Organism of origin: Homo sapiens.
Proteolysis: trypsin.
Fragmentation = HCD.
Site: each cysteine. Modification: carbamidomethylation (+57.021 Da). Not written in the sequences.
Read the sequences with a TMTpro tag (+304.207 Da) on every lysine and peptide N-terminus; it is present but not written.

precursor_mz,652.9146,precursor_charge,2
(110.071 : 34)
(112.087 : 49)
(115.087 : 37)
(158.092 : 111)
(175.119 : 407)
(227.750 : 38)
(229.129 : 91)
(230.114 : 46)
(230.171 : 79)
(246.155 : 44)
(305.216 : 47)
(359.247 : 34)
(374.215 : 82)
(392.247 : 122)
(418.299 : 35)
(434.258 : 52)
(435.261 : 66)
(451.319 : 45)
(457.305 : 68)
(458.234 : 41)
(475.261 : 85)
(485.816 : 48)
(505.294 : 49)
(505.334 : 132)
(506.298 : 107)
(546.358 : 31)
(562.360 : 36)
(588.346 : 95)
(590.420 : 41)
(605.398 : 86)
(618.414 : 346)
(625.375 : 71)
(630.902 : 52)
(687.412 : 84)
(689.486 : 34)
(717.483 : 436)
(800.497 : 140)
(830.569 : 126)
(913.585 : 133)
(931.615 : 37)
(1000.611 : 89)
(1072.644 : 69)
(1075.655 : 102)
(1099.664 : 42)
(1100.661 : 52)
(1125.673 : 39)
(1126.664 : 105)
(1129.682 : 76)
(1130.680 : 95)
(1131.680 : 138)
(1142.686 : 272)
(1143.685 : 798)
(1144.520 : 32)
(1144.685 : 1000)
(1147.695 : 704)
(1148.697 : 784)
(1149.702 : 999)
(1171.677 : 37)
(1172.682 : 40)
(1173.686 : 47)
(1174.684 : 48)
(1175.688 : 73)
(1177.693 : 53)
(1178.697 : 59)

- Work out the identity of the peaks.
  b4 = 717.483, y1 = 175.119, b3 = 618.414, y8 = 800.497, y9 = 913.585, b2 = 505.334, b5 = 830.569, b1 = 392.247, y1-NH3 = 158.092, y6 = 588.346, y2-NH3 = 229.129, y5 = 475.261, y7 = 687.412, y4 = 374.215, immonium R-NH3 = 112.087, tag ion = 305.216, int(TGA) = 230.114, y2 = 246.155, a3 = 590.420, y5-NH3 = 458.234, b6 = 931.615, a4 = 689.486

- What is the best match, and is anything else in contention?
  SLLVLTGAAR
P(correct): 99%

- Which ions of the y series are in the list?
  y1, y2, y4, y5, y6, y7, y8 and y9.

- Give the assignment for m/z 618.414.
  The peak at m/z 618.414 is the ion b3, which here means the first 3 residues (SLL), charge 1+.